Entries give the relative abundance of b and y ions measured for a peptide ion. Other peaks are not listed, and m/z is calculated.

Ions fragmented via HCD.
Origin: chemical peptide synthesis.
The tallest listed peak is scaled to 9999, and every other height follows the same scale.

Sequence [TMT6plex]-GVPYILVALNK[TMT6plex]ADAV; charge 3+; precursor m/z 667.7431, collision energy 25
189.123 1429 = y2+
565.343 1020 = y9++
646.376 3061 = b4+
732.445 1224 = y5+
759.460 9999 = b5+
814.021 5714 = b11++
846.488 9182 = y6+
849.540 1633 = b12++
872.544 6531 = b6+
907.053 1837 = b13++
959.572 3674 = y7+
1030.609 4080 = y8+
1129.678 1429 = y9+

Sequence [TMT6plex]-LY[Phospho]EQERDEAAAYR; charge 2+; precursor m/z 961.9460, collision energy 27
175.119 7099 = y1+
338.182 2099 = y2+
343.254 2300 = b1+
409.219 2700 = y3+
480.257 1600 = y4+
551.294 5898 = y5+
586.284 1100 = b2+
680.336 9999 = y6+
715.327 1899 = b3+
795.363 1999 = y7+
843.385 800 = b4+
874.890 1800 = b12++
951.464 2600 = y8+
972.428 2900 = b5+
1128.529 1100 = b6+
1208.565 1100 = y10+
1243.556 4199 = b7+
1372.598 1400 = b8+
1748.773 800 = b12+

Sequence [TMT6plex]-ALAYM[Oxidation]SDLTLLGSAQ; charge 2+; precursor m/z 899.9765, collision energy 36
147.076 8062 = y1+
218.114 4837 = y2+
301.207 1613 = b1+
305.146 753 = y3+
362.167 1075 = y4+
414.291 3010 = b2+
475.251 968 = y5+
485.328 7201 = b3+
648.392 9999 = b4+
795.427 5267 = b5+
882.459 2042 = b6+
997.486 8708 = b7+
1110.570 2257 = b8+
1211.618 3118 = b9+
1324.702 1075 = b10+
1437.786 322 = b11+

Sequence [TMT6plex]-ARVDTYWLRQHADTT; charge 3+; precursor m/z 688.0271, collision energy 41
120.066 700 = y1+
221.113 400 = y2+
229.158 1800 = b2++
278.692 100 = b3++
301.207 500 = b1+
336.206 9999 = b4++
386.729 500 = b5++
457.308 200 = b2+
468.261 800 = b6++
544.236 200 = y5+
556.377 100 = b3+
561.301 1400 = b7++
617.843 800 = b8++
671.404 900 = b4+
695.893 1200 = b9++
772.451 200 = b5+
828.452 300 = b11++
921.484 500 = b13++
935.515 400 = b6+
941.480 300 = y8+
1121.594 200 = b7+
1127.559 300 = y9+
1234.678 200 = b8+
1290.623 200 = y10+
1391.670 400 = y11+

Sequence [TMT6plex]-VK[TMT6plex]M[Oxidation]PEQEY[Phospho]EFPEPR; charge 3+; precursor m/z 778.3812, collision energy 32
175.119 700 = y1+
272.172 9999 = y2+
329.239 700 = b1+
343.752 500 = b2++
417.270 1300 = b3++
498.267 900 = y4+
530.317 1100 = b5++
594.347 500 = b6++
645.336 1100 = y5+
658.868 600 = b7++
686.497 300 = b2+
774.378 300 = y6+
780.383 400 = b8++
833.532 200 = b3+
844.904 1100 = b9++
918.438 1000 = b10++
1002.952 100 = y13++
1017.408 300 = y7+
1031.486 1200 = b12++
1059.627 100 = b5+
1146.450 200 = y8+
1500.604 300 = y11+

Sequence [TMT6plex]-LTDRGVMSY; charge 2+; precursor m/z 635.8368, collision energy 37
182.081 4912 = y1+
269.113 7016 = y2+
343.254 4384 = b1+
358.219 4736 = b4++
386.729 1404 = b5++
400.154 877 = y3+
436.264 1754 = b6++
444.302 1228 = b2+
501.784 5263 = b7++
545.300 4560 = b8++
559.329 9120 = b3+
712.345 9999 = y6+
827.372 1578 = y7+
871.520 877 = b6+
928.419 6313 = y8+
1002.560 1053 = b7+

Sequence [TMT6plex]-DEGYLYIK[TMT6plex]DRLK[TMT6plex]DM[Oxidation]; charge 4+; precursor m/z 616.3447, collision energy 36
345.197 3999 = b1+
454.265 6000 = y5++
474.240 1999 = b2+
531.261 6000 = b3+
571.319 3999 = b10+++
694.325 7997 = b4+
778.424 9999 = b9++
807.409 3999 = b5+

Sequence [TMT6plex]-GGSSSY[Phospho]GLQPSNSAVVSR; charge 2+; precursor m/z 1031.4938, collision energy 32
175.119 2099 = y1+
262.151 1999 = y2+
287.192 1300 = b1+
344.213 1100 = b2+
361.219 2300 = y3+
431.245 1899 = b3+
460.288 1100 = y4+
518.277 1700 = b4+
531.325 800 = y5+
605.309 900 = b5+
618.357 1200 = y6+
732.400 700 = y7+
819.432 400 = y8+
848.339 900 = b6+
905.360 900 = b7+
916.485 9999 = y9+
1018.444 2600 = b8+
1044.543 1999 = y10+
1146.503 7797 = b9+
1157.627 300 = y11+
1214.649 1400 = y12+
1330.588 100 = b11+
1444.631 300 = b12+
1457.678 400 = y13+
1544.710 600 = y14+
1631.742 500 = y15+
1701.768 600 = b15+
1718.775 200 = y16+
1775.796 200 = y17+
1800.837 300 = b16+
1887.869 300 = b17+

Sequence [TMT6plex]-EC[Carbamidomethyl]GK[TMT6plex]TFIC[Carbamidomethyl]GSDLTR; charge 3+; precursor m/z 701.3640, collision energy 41
175.119 9301 = y1+
276.167 1400 = y2+
359.213 3401 = b1+
389.251 9999 = y3+
467.265 1500 = b4++
504.278 1200 = y4+
517.789 2900 = b5++
519.243 1300 = b2+
576.265 800 = b3+
591.310 4599 = y5+
647.865 2099 = b7++
727.880 600 = b8++
756.391 400 = b9++
799.907 300 = b10++
808.362 2300 = y7+
857.421 2099 = b11++
872.440 500 = y13++
921.446 1300 = y8+
933.523 200 = b4+
964.487 600 = b13++
1034.570 100 = b5+
1068.514 1100 = y9+
1169.562 900 = y10+
1181.639 200 = b6+